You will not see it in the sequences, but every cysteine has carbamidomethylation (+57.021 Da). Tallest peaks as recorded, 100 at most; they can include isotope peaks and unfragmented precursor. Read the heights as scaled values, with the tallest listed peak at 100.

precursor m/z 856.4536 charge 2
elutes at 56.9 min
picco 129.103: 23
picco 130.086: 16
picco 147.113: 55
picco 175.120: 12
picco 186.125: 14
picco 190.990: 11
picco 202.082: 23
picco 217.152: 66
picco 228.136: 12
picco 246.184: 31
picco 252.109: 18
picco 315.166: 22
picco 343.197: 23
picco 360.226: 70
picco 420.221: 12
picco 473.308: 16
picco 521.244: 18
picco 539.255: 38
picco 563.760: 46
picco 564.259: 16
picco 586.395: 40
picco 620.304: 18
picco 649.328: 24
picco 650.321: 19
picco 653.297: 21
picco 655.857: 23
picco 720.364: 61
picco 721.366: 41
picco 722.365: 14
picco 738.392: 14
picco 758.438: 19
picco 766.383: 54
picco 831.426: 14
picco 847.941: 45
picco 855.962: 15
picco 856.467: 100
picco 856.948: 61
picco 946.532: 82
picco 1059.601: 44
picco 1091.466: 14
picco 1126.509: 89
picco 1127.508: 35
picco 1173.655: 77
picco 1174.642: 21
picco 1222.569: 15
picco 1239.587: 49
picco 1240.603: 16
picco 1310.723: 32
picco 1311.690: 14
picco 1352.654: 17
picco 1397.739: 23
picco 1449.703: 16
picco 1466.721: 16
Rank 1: NSLSHNLSTGDLLNVK [confident]
PTMs: none | Precursor mass error: +1.5 ppm | Bonds covered: 12 of 15 | From protein: Aldehyde-alcohol dehydrogenase (adhE, A0AAX1K2M4) | Location: 438-453
Fragment ions: 147.113 y(1); 246.184 y(2); 360.226 y(3); 473.308 y(4); 586.395 y(5); 758.438 y(7); 946.532 y(9); 1059.601 y(10); 1173.655 y(11); 1310.723 y(12); 655.857 y(12)²⁺; 1397.739 y(13); 202.082 b(2); 315.166 b(3); 539.255 b(5); 653.297 b(6); 766.383 b(7); 1126.509 b(11); 563.760 b(11)²⁺; 1239.587 b(12); 620.304 b(12)²⁺; 1352.654 b(13); 1466.721 b(14); 129.103 y(1)-H2O; 130.086 y(1)-NH3; 343.197 y(3)-NH3; 521.244 b(5)-H2O; 1222.569 b(12)-NH3; 1449.703 b(14)-NH3; 738.392 a(7); 847.941 prec-NH3²⁺; 228.136 NL internal; 252.109 HN internal; 564.259 b(11)²⁺ isotope; 1127.508 b(11) isotope

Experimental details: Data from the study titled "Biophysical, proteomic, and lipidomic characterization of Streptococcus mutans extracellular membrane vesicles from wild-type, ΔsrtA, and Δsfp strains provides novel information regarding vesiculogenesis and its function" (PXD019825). Origin (species): Streptococcus mutans serotype C. The sample: material: cytoplasmic membrane; medium: Terleckyj defined medium; genotype: srtA deletion. Protein digestion was performed with trypsin. MS/MS acquired on Q Exactive HF.